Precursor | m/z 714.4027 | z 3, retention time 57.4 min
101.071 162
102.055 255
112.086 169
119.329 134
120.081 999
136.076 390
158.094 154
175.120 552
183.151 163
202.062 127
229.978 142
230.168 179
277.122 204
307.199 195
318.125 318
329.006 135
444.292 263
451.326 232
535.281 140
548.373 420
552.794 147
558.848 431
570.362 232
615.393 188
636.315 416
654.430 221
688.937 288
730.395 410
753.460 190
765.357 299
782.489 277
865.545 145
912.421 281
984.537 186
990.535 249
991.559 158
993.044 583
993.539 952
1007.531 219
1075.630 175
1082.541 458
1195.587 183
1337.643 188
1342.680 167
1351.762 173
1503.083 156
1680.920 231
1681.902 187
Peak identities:
175.120,y1
636.315,y5
765.357,y6
912.421,y7
1082.541,y9
1342.680,y11
558.848,b7^2
615.393,b8^2
158.094,y1-17
318.125,y2-17
654.430,b3-17
782.489,b4-17
101.071,Q immonium
102.055,E immonium
112.086,R-17 immonium
120.081,F immonium
Peptide call: [TMTpro]-RPLQFLGLFETSLC[Carbamidomethyl]R
Confidence in the match: 0.99
PTMs: a TMTpro tag on the N-terminus and carbamidomethylation on C14 | Elemental formula: C91[13C]7H158N24[15N]2O25S | Calculated monoisotopic mass: 2140.1788 Da | Bond coverage: 7 of 14 | Organism: Mus musculus | Measured neutral mass: 2140.186 Da

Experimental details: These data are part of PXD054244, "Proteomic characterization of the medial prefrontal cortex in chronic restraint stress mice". The biological source of the sample is Mus musculus. Conditions of this sample: material: medial prefrontal cortex. Peptides were produced with trypsin as the protease. Instrument = Orbitrap Fusion Lumos.